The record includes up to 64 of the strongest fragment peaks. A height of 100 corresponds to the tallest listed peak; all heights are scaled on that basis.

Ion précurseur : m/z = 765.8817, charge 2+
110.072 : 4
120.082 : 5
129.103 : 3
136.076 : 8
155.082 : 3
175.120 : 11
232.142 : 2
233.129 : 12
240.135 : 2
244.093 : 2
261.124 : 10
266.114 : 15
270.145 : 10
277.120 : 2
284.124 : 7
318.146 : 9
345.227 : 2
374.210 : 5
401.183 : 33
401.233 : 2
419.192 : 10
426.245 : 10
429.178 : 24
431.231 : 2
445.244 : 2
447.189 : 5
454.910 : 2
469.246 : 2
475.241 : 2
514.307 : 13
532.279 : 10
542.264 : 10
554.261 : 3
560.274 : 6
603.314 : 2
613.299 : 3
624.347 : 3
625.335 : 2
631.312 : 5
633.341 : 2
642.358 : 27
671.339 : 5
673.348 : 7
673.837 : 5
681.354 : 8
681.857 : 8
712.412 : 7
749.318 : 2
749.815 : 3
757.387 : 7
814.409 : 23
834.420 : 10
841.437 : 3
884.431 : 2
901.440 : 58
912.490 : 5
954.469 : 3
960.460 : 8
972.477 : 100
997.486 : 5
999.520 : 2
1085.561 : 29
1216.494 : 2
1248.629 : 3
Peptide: QGPYLASGDQPLER
Reliability: 99%
Next best: -
Mods: none
Elemental formula: C66H103N19O23
Error: +0.9 ppm
Protein match: Voltage-dependent L-type calcium channel subunit beta-1 (CACNB1, Q02641)
Location: 444-457
Observed mass: 1529.749 Da
Order not fixed by the main ion series: Q1-G2, Q10-E13
Fragment annotation: 175.120 (y1); 642.358 (y5); 757.387 (y6); 814.409 (y7); 901.440 (y8); 972.477 (y9); 1085.561 (y10); 1248.629 (y11); 673.348 (y12++); 624.347 (y5-H2O); 625.335 (y5-NH3); 954.469 (y9-H2O); 266.114 (b3-NH3); 429.178 (b4-NH3); 542.264 (b5-NH3); 613.299 (b6-NH3); 155.082 (int GP); 233.129 (int PY-CO); 244.093 (int DQ); 261.124 (int PY); 318.146 (int GPY); 374.210 (int PYL); 431.231 (int GPYL); 445.244 (int PYLA); 532.279 (int PYLAS); 136.076 (imm(Y))

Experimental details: The sample material stems from Homo sapiens. MS/MS fragmentation: HCD.